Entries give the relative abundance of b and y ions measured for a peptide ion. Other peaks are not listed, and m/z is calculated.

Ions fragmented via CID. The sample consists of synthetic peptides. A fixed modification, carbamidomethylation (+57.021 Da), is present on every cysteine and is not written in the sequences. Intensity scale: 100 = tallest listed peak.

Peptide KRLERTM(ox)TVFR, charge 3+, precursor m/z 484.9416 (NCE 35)
1131.630|1 = b9 / 1055.530|1 = y8 / 1032.562|1 = b8 / 931.514|1 = b7 / 926.488|1 = y7 /
784.479|1 = b6 / 770.387|1 = y6 / 669.339|1 = y5 / 639.853|3 = b10++ / 584.811|2 = y9++ /
566.319|1 = b9++ / 528.269|1 = y8++ / 527.330|1 = b4 / 522.303|1 = y4 / 516.785|1 = b8++ /
466.261|6 = b7++ / 463.747|100 = y7++ / 421.256|3 = y3 / 398.287|1 = b3 / 385.697|1 = y6++ /
342.219|1 = b5++ / 335.173|1 = y5++ / 322.187|1 = y2 / 285.203|1 = b2 / 264.169|1 = b4++ /
211.132|1 = y3++ / 175.119|1 = y1

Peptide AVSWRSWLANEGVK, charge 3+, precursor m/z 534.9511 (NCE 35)
1057.558|1 = b9 / 1003.521|1 = y9 / 986.521|1 = b8 / 916.489|1 = y8 / 873.437|1 = b7 /
730.409|4 = y7 / 728.870|1 = b13++ / 716.870|100 = y12++ / 687.357|1 = b6 / 673.354|5 = y11++ /
650.825|1 = b11++ / 617.325|9 = y6 / 600.325|1 = b5 / 586.304|1 = b10++ / 580.315|2 = y10++ /
546.288|2 = y5 / 529.283|7 = b9++ / 502.264|1 = y9++ / 493.764|6 = b8++ / 458.748|1 = y8++ /
444.224|1 = b4 / 437.222|3 = b7++ / 432.245|1 = y4 / 365.708|2 = y7++ / 344.182|1 = b6++ /
309.166|1 = y6++ / 303.203|1 = y3 / 300.666|1 = b5++ / 258.145|1 = b3 / 246.181|1 = y2 /
171.113|4 = b2

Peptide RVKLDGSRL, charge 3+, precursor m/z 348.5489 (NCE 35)
887.531|1 = y8 / 788.462|1 = y7 / 756.436|1 = b7 / 669.404|1 = b6 / 660.367|6 = y6 /
612.383|1 = b5 / 547.283|64 = y5 / 497.356|8 = b4 / 456.772|8 = b8++ / 444.269|2 = y8++ /
432.257|100 = y4 / 394.735|4 = y7++ / 384.272|68 = b3 / 375.235|9 = y3 / 335.206|1 = b6++ /
330.687|3 = y6++ / 249.182|1 = b4++ / 216.632|1 = y4++ / 192.640|1 = b3++ / 144.605|1 = y2++ /
128.592|1 = b2++

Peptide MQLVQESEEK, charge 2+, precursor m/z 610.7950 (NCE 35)
1089.542|4 = y9 / 1074.477|4 = b9 / 961.484|100 = y8 / 945.435|5 = b8 / 848.400|53 = y7 /
816.392|2 = b7 / 749.331|47 = y6 / 729.360|6 = b6 / 621.273|13 = y5 / 600.317|4 = b5 /
545.275|8 = y9++ / 492.230|11 = y4 / 481.245|1 = y8++ / 472.259|16 = b4 / 424.703|1 = y7++ /
405.198|2 = y3 / 375.169|1 = y6++ / 373.190|28 = b3 / 311.140|1 = y5++ / 276.155|3 = y2 /
260.106|32 = b2

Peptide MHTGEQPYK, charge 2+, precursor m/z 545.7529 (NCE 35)
959.458|6 = y8 / 944.393|13 = b8 / 822.399|100 = y7 / 781.330|2 = b7 / 721.352|41 = y6 /
684.277|19 = b6 / 664.330|4 = y5 / 556.218|6 = b5 / 535.287|17 = y4 / 480.233|43 = y8++ /
472.700|13 = b8++ / 427.176|4 = b4 / 407.229|19 = y3 / 391.169|3 = b7++ / 370.154|13 = b3 /
361.179|4 = y6++ / 310.176|2 = y2 / 269.107|82 = b2 / 268.147|2 = y4++

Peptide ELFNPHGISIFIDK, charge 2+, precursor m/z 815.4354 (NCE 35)
1500.821|1 = y13 / 1483.758|9 = b13 / 1387.737|5 = y12 / 1368.731|14 = b12 / 1255.647|7 = b11 /
1240.668|14 = y11 / 1126.625|100 = y10 / 1108.579|25 = b10 / 1029.573|13 = y9 / 995.495|9 = b9 /
908.462|18 = b8 / 892.514|43 = y8 / 835.492|11 = y7 / 795.378|4 = b7 / 750.914|25 = y13++ /
742.383|6 = b13++ / 738.357|15 = b6 / 722.408|31 = y6 / 694.372|35 = y12++ / 684.869|4 = b12++ /
635.376|8 = y5 / 628.327|1 = b11++ / 620.838|12 = y11++ / 601.298|6 = b5 / 563.816|11 = y10++ /
554.793|11 = b10++ / 522.292|19 = y4 / 515.290|26 = y9++ / 504.245|9 = b4 / 498.251|1 = b9++ /
446.761|1 = y8++ / 418.250|1 = y7++ / 398.193|1 = b7++ / 390.202|4 = b3 / 375.224|6 = y3 /
262.140|7 = y2 / 243.134|2 = b2

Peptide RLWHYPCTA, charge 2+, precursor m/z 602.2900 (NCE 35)
1114.525|1 = b8 / 1013.477|2 = b7 / 934.388|1 = y7 / 853.447|3 = b6 / 756.394|100 = b5 /
748.308|6 = y6 / 611.249|15 = y5 / 593.331|63 = b4 / 557.766|30 = b8++ / 524.239|1 = y8++ /
507.242|25 = b7++ / 456.272|11 = b3 / 448.186|71 = y4 / 427.227|3 = b6++ / 378.701|6 = b5++ /
351.133|4 = y3 / 297.169|1 = b4++ / 270.192|2 = b2 / 191.103|1 = y2

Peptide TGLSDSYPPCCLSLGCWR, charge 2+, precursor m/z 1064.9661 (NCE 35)
1954.813|1 = b17 / 1857.772|1 = y15 / 1770.740|1 = y14 / 1768.734|1 = b16 / 1655.713|2 = y13 /
1608.703|1 = b15 / 1568.681|4 = y12 / 1551.682|4 = b14 / 1438.598|2 = b13 / 1405.617|100 = y11 /
1351.566|4 = b12 / 1308.565|7 = y10 / 1238.482|1 = b11 / 1211.512|1 = y9 / 1078.451|1 = b10 /
1051.481|3 = y8 / 1014.442|1 = y17++ / 985.932|1 = y16++ / 929.389|3 = y15++ / 918.420|1 = b9 /
891.451|3 = y7 / 885.873|1 = y14++ / 828.360|1 = y13++ / 821.368|1 = b8 / 784.844|1 = y12++ /
778.366|12 = y6 / 724.315|15 = b7 / 703.312|22 = y11++ / 691.334|5 = y5 / 606.260|1 = y9++ /
578.250|10 = y4 / 561.251|2 = b6 / 521.229|2 = y3 / 474.219|3 = b5 / 361.198|1 = y2 /
359.193|1 = b4

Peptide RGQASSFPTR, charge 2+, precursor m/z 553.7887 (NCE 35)
950.469|39 = y9 / 932.458|37 = b9 / 893.448|10 = y8 / 831.411|3 = b8 / 765.389|9 = y7 /
734.358|100 = b7 / 694.352|12 = y6 / 607.320|7 = y5 / 587.290|14 = b6 / 520.288|15 = y4 /
500.258|8 = b5 / 475.738|2 = y9++ / 447.227|1 = y8++ / 416.209|4 = b8++ / 413.226|4 = b4 /
383.198|1 = y7++ / 373.219|13 = y3 / 342.188|3 = b3 / 304.164|1 = y5++ / 294.148|1 = b6++ /
276.167|3 = y2 / 214.130|1 = b2 / 175.119|18 = y1

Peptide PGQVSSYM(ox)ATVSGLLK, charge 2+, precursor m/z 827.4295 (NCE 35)
1556.799|2 = y15 / 1507.746|9 = b15 / 1499.777|1 = y14 / 1394.662|9 = b14 / 1371.719|27 = y13 /
1281.578|10 = b13 / 1272.650|100 = y12 / 1224.557|4 = b12 / 1185.618|54 = y11 / 1137.525|10 = b11 /
1098.586|39 = y10 / 1038.456|8 = b10 / 937.408|11 = b9 / 935.523|25 = y9 / 866.371|5 = b8 /
788.488|30 = y8 / 778.903|3 = y15++ / 750.392|11 = y14++ / 719.336|7 = b7 / 717.451|21 = y7 /
686.363|7 = y13++ / 616.403|11 = y6 / 593.313|4 = y11++ / 556.273|6 = b6 / 517.334|33 = y5 /
469.241|11 = b5 / 468.265|3 = y9++ / 430.302|9 = y4 / 382.208|22 = b4 / 283.140|27 = b3 /
260.197|4 = y2